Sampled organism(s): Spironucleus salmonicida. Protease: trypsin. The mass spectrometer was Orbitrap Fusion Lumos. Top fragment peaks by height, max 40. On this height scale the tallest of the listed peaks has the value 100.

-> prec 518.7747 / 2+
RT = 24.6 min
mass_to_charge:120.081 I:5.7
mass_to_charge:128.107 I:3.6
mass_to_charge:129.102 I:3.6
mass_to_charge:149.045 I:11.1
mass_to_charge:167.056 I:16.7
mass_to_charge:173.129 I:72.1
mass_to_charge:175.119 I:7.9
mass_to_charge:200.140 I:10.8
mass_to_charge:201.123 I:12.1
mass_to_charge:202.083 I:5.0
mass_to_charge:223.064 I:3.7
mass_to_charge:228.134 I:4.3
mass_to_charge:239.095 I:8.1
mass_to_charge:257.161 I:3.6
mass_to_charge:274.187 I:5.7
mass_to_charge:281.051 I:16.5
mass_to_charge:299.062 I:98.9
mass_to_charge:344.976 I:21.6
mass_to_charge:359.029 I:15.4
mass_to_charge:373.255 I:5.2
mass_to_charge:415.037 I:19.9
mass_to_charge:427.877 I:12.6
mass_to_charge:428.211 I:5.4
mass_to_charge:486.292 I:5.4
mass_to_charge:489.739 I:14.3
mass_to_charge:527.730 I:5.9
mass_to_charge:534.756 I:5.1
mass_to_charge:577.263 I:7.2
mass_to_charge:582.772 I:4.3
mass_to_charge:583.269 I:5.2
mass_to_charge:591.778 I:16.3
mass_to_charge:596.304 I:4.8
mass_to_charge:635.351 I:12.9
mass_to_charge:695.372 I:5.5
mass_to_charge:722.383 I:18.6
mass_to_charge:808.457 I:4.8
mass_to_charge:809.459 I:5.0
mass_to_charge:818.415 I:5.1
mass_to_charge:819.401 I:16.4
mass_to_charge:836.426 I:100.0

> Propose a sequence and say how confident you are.
SINSDFVVR
Certainty: firm
Not ruled out: -

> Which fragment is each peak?
120.081 = imm F, 173.129 = a2, 175.119 = y1, 200.140 = int(IN-CO), 201.123 = b2, 202.083 = int(NS), 228.134 = int(IN), 257.161 = y2-NH3, 274.187 = y2, 373.255 = y3, 635.351 = y5, 722.383 = y6, 818.415 = y7-H2O, 819.401 = y7-NH3, 836.426 = y7

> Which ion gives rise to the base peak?
m/z 836.426 is labelled y7, which refers to the last 7 residues (NSDFVVR), charge 1+.

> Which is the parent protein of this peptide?
tRNA pseudouridine synthase (SS50377_10524, V6LXM4), residues 6 to 14.

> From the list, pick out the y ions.
y1, y2, y3, y5, y6 and y7.